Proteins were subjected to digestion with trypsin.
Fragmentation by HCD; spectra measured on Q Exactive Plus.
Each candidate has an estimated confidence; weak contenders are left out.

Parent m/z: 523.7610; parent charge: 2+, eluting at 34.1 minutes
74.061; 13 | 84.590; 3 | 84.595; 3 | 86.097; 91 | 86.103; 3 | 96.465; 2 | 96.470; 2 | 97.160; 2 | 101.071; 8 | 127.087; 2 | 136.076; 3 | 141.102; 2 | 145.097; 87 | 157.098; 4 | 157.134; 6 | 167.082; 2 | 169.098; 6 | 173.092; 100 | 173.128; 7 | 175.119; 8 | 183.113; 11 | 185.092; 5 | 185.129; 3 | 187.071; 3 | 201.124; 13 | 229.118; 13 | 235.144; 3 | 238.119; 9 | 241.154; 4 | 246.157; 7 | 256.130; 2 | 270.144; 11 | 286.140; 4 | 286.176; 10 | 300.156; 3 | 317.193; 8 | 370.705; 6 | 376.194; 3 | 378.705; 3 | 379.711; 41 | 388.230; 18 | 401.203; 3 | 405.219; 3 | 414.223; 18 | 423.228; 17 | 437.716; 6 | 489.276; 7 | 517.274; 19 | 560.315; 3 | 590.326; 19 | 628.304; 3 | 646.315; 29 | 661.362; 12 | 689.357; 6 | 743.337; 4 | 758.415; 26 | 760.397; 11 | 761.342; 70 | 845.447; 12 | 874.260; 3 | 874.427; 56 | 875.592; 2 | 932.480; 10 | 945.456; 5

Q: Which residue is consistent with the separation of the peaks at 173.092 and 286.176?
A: A difference of 113.084 is observed; it matches leucine or isoleucine (L/I), residue mass 113.084.

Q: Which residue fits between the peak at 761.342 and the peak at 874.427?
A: gap=113.085; residue=leucine or isoleucine (L/I); residue mass=113.084

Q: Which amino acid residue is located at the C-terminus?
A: The residue is arginine (R).

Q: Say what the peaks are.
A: b2 = 173.092; imm. L/I = 86.097; a2 = 145.097; y7 = 761.342; y8 = 874.427; y6 = 646.315; y5 = 517.274; y4 = 388.230; a1 = 74.061; internal LD-CO = 201.124; internal LD = 229.118; b3 = 286.176; y1 = 175.119; y3 = 317.193; y2 = 246.157; internal AL-CO = 157.134; y8²⁺ = 437.716; y9 = 945.456; y7-H2O = 743.337; internal AL = 185.129; y6-H2O = 628.304; internal ALD = 300.156; b4 = 401.203

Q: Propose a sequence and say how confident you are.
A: TALDEEAAAR
P(correct): 0.99

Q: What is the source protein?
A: Paramyosin (WBGene00113196, A0A2A6BN72, Pristionchus pacificus), residues 275 to 284.

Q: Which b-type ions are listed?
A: b2, b3 and b4.